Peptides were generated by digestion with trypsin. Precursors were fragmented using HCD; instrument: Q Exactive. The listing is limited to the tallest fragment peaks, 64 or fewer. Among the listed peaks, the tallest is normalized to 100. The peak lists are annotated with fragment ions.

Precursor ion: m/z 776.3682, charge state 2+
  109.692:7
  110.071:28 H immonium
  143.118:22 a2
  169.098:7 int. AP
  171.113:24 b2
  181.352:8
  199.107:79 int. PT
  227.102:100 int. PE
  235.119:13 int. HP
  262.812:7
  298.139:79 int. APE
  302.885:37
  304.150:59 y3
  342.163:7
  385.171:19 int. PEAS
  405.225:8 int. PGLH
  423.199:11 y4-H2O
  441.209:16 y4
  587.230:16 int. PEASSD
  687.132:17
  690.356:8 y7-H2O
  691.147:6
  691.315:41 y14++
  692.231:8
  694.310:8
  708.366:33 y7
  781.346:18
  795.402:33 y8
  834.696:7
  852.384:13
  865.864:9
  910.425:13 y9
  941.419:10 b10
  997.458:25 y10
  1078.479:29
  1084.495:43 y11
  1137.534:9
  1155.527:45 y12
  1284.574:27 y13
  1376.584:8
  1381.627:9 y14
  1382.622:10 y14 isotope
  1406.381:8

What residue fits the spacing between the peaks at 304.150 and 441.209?
Between the peaks lies a gap of 137.059, matching histidine (H), for which the residue mass is 137.059.

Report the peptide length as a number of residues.
It has 16 residues.

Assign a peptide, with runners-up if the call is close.
VAPEASSDSPGLHPTS, 99%

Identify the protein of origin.
Mitochondrial tRNA-specific 2-thiouridylase 1 (Trmu, Q9DAT5), residues 402 to 417.